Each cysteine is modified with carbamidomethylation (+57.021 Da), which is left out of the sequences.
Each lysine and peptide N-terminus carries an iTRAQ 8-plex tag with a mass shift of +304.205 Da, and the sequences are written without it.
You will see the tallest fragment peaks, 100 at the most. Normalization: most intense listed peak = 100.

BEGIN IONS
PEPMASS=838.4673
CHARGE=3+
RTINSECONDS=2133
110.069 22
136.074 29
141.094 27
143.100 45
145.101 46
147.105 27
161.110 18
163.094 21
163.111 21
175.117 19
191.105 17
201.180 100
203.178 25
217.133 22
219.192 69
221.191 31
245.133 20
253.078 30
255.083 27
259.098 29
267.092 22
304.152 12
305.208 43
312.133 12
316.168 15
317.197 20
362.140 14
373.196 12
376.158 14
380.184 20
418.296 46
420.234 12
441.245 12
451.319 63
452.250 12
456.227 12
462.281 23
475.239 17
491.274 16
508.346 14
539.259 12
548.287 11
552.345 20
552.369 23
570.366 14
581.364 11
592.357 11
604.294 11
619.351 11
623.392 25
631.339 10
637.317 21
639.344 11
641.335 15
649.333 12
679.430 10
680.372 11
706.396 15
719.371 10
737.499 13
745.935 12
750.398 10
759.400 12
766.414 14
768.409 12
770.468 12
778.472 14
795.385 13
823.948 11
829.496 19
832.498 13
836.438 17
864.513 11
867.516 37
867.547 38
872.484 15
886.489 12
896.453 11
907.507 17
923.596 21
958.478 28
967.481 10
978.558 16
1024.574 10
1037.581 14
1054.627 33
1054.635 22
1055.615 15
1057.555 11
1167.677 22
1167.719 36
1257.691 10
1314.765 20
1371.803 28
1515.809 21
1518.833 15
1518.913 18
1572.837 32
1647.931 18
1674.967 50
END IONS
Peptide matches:
  KGEMLFGFQPFATK	very strong, 99%
Molecular formula: C97[13C]21H185N26[15N]3O28S
Monoisotopic mass: 2512.4280 Da
Mass error: -19.1 ppm
Peak labels: 451.319 y1, 867.516 y5, 1167.719 b5, 1054.627 b4, 1572.837 y11-H2O, 1371.803 b7, 623.392 y3, 552.369 y2, 1314.765 b6, 978.558 y6-NH3, 872.484 b10++, 1518.833 b8, 1037.581 b4-NH3, 737.499 b1, 770.468 y4, 823.948 b9++

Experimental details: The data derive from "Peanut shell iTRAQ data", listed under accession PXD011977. The sample originates from Arachis hypogaea. Sample conditions: run type: fraction series; material: shell; extract: high-pH reversed-phase peptide fraction; itraq channels: mixed treatment conditions. Digestion of the proteins employed trypsin. Instrument = TripleTOF 5600.